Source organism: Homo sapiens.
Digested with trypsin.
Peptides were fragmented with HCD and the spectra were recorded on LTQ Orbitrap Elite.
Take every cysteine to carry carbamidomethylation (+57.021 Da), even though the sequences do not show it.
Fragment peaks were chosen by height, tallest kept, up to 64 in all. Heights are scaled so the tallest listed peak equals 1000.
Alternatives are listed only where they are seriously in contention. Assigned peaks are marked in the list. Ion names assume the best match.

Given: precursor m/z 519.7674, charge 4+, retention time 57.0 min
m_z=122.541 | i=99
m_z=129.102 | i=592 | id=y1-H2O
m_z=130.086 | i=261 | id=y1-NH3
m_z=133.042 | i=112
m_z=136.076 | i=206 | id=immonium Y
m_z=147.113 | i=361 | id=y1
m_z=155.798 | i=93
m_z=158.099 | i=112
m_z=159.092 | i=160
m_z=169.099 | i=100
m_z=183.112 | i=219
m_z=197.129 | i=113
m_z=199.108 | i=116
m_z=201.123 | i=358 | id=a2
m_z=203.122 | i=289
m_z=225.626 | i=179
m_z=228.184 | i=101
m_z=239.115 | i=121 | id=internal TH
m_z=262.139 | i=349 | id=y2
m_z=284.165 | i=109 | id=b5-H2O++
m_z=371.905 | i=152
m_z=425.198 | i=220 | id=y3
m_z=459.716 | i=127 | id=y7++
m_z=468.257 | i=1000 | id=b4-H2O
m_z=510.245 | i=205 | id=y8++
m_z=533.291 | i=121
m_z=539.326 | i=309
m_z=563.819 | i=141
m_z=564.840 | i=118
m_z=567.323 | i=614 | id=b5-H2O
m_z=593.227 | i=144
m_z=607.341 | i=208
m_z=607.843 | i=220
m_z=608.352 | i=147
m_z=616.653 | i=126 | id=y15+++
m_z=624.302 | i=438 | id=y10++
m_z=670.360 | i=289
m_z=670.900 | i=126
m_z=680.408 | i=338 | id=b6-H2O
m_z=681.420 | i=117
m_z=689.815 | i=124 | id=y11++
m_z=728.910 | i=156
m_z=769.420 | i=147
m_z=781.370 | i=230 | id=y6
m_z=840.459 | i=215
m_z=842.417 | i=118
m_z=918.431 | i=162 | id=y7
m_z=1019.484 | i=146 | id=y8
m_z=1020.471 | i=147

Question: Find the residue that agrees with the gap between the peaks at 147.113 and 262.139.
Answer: Delta = 115.026; match: aspartate (D) (residue mass 115.027).

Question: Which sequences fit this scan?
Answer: {"EVTRVLMVETHNEIYDK": "very high"}

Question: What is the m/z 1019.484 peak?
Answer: At m/z 1019.484 the ion is y8, which denotes the last 8 residues (THNEIYDK), charge 1+.

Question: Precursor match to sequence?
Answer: Calculated m/z: 519.7662; error: +2.3 ppm.

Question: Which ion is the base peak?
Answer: Peak at m/z 468.257, assigned b4-H2O: the first 4 residues (EVTR), charge 1+ after loss of water.